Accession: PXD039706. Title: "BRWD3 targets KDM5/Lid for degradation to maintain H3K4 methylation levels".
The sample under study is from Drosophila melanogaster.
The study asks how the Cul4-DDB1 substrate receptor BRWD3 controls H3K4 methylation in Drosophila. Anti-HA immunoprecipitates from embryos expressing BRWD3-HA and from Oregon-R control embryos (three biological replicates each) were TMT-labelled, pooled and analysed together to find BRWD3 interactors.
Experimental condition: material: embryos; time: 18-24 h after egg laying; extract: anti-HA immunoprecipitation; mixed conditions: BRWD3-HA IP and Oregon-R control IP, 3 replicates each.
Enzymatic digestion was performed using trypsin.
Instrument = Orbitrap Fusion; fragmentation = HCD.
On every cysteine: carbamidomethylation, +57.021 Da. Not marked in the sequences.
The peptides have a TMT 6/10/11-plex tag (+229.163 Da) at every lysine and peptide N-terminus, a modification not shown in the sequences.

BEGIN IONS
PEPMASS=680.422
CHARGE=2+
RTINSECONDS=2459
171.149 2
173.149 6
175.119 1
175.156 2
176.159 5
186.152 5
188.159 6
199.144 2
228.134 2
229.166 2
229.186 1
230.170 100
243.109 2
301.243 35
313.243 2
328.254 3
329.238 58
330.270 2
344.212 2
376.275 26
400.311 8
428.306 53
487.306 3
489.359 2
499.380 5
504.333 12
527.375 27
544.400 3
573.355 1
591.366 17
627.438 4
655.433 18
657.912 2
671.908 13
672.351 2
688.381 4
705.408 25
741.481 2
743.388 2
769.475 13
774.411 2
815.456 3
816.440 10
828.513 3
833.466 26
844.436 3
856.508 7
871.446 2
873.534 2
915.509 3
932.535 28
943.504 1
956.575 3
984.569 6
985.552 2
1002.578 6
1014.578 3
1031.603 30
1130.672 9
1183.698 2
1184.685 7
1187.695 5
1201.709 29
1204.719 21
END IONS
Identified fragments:
376.275 y1+ +K
504.333 y2+ +Q
591.366 y3+ +S
705.408 y4+ +N
833.466 y5+ +Q
932.535 y6+ +V
1031.603 y7+ +V
329.238 b1+ +V
428.306 b2+ +V
527.375 b3+ +V
655.433 b4+ +Q
769.475 b5+ +N
856.508 b6+ +S
984.569 b7+ +Q
487.306 y2-NH3+
573.355 y3-H2O+
688.381 y4-NH3+
815.456 y5-H2O+
816.440 y5-NH3+
915.509 y6-NH3+
1014.578 y7-NH3+
301.243 a1+
400.311 a2+
499.380 a3+
627.438 a4+
741.481 a5+
828.513 a6+
956.575 a7+
671.908 precursor-NH3++
171.149 int(VV-CO)
199.144 int(VV)
228.134 int(VQ)
243.109 int(QN)
230.170 whole tag
Best match: VVVQNSQK
Est. probability: 99%
Mods: only the fixed ones
Monoisotopic mass: 1358.8287 Da
Share of listed intensity explained: 80%
From protein: Spectrin beta chain (beta-Spec, Q00963)
Protein positions: 582-589
Residues the ladder does not order: none